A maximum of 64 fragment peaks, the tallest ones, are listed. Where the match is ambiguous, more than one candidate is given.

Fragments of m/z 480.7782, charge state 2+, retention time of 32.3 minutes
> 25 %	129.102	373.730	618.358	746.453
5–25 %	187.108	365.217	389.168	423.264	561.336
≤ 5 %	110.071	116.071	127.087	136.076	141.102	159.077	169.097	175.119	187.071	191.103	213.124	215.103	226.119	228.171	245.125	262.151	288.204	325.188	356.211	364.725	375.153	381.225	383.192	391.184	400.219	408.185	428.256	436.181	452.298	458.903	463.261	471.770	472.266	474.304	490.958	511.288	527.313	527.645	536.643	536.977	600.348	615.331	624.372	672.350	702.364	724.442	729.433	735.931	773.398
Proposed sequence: DVKGSVLSR
Estimated probability: 99%
Modifications: none
Precursor error: +1.9 ppm
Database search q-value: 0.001
Residues whose order the peaks leave open: V6-L7
Matched peaks: 175.119 y(1); 262.151 y(2); 474.304 y(4); 561.336 y(5); 618.358 y(6); 746.453 y(7); 373.730 y(7) 2+; 423.264 y(8) 2+; 215.103 b(2); 400.219 b(4); 245.125 y(2)-NH3; 600.348 y(6)-H2O; 729.433 y(7)-NH3; 364.725 y(7)-H2O 2+; 365.217 y(7)-NH3 2+; 325.188 b(3)-H2O; 383.192 b(4)-NH3; 187.108 a(2); 471.770 precursor-H2O 2+; 472.266 precursor-NH3 2+; 228.171 VK internal

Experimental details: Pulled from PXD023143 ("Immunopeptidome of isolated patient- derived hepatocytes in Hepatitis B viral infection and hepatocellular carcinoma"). The biological source of the sample is Homo sapiens. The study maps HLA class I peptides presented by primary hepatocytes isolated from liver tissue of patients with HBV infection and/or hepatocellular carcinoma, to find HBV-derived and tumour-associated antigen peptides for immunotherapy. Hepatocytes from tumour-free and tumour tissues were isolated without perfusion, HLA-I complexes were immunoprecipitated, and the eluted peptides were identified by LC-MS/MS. Sample details: extract: HLA-I bound peptides (immunoprecipitation). The experiment did not involve protease digestion of the sample. The spectra come from Orbitrap Fusion Lumos, and fragmentation was by HCD.